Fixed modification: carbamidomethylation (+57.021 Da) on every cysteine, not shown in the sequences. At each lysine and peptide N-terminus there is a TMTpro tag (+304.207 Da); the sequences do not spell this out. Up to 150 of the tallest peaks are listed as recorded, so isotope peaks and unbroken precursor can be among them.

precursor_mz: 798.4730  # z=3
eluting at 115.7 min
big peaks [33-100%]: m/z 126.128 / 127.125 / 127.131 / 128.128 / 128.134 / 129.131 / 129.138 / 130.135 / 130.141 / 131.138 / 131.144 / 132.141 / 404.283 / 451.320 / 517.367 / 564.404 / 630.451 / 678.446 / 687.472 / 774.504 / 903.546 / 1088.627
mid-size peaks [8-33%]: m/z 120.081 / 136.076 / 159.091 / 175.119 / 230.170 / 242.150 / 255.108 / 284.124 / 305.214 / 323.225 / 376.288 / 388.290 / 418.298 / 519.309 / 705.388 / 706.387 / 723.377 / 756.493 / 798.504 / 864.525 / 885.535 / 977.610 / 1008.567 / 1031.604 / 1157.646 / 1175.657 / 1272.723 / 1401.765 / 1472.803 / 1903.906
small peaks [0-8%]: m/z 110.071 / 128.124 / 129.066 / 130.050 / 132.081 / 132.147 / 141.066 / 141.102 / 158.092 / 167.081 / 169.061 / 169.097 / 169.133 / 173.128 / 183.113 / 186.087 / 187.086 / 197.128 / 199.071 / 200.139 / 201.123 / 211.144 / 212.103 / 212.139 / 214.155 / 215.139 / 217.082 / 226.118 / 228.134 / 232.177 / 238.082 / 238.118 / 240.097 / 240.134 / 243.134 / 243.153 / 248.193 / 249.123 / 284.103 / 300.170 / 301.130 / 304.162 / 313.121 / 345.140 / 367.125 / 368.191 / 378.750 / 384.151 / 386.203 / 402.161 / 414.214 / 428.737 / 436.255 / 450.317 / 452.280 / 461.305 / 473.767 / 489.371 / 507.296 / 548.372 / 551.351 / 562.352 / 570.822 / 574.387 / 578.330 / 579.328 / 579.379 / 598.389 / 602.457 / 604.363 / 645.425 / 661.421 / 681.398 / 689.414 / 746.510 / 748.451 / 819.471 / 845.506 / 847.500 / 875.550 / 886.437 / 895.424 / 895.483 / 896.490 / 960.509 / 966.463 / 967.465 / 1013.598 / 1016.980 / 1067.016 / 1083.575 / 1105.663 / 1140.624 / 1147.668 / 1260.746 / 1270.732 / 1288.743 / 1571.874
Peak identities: 451.320 (y1 +K), 564.404 (y2 +I), 678.446 (y3 +N), 864.525 (y4 +W), 977.610 (y5 +L), 1105.663 (y6 +Q), 404.283 (b1 +V), 517.367 (b2 +L), 630.451 (b3 +L), 687.472 (b4 +G), 774.504 (b5 +S), 903.546 (b6 +E), 1031.604 (b7 +Q), 1088.627 (b8 +G), 1175.657 (b9 +S), 1288.743 (b10 +L), 661.421 (y3-NH3), 847.500 (y4-NH3), 756.493 (b5-H2O), 885.535 (b6-H2O), 1013.598 (b7-H2O), 1157.646 (b9-H2O), 1270.732 (b10-H2O), 376.288 (a1), 489.371 (a2), 602.457 (a3), 746.510 (a5), 875.550 (a6), 1147.668 (a9), 1260.746 (a10), 158.092 (int QG-CO), 173.128 (int SL-CO), 183.113 (int SL-H2O), 186.087 (int QG), 199.071 (int SE-H2O), 200.139 (int NI-CO), 201.123 (int SL), 214.155 (int LQ-CO), 217.082 (int SE), 228.134 (int NI), 242.150 (int LQ), 300.170 (int LW), 301.130 (int WN), 345.140 (int SEQ), 386.203 (int QGSL), 402.161 (int GSEQ), 414.214 (int LWN), 159.091 (immonium W), 305.214 (whole tag), 126.128 (tag reporter), 127.125 (tag reporter), 127.131 (tag reporter), 128.124 (tag reporter), 128.128 (tag reporter), 128.134 (tag reporter), 129.131 (tag reporter), 129.138 (tag reporter), 130.135 (tag reporter), 130.141 (tag reporter), 131.138 (tag reporter), 131.144 (tag reporter), 132.141 (tag reporter), 132.147 (tag reporter), 243.153 (int LQ M+1)
Suggested sequence: VLLGSEQGSLQLWNIK
P(correct): 99%
Calculated monoisotopic mass: 2392.3975 Da
Error: -0.1 ppm
Bonds covered: 15 of 15
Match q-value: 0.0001
Taxon: Mus musculus
Precursor neutral mass: 2392.397 Da

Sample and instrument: Taxon: Mus musculus. The protease used was trypsin. These spectra were measured on Orbitrap Fusion Lumos.